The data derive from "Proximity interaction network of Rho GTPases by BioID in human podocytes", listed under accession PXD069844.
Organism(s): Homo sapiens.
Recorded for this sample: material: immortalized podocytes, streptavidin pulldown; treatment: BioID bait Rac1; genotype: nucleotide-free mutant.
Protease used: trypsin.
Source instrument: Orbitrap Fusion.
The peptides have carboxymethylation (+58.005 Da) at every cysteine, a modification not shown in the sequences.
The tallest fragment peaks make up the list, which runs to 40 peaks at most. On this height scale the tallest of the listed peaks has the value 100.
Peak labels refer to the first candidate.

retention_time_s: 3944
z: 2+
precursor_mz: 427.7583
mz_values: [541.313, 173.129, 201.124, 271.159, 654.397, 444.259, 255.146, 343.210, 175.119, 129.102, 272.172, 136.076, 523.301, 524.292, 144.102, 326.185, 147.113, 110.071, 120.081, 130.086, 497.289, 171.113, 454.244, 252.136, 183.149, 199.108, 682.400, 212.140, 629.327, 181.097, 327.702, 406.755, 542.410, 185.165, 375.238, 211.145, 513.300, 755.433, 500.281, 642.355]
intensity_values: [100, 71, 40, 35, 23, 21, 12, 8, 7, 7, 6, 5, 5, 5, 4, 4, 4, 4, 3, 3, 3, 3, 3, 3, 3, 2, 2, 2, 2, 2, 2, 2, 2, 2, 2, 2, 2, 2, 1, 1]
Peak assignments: {"y1": 175.119, "y2": 272.172, "y3": 343.210, "y4": 444.259, "y5": 541.313, "y5^2": 271.159, "y6": 654.397, "y6^2": 327.702, "b2": 201.124, "y2-NH3": 255.146, "y3-NH3": 326.185, "y5-H2O": 523.301, "y5-NH3": 524.292, "y7-H2O^2": 375.238, "a2": 173.129, "internal-PT-CO": 171.113, "internal-PT-H2O": 181.097, "internal-LP-CO": 183.149, "internal-PT": 199.108, "internal-LP": 211.145}
Hits:
- SILPTAPR (confidence 99%)
Modifications: none; Chemical formula: C38H67N11O11; Calculated mass: 853.5022 Da; Error: -0.1 ppm; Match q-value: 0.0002; Neutral mass: 853.502 Da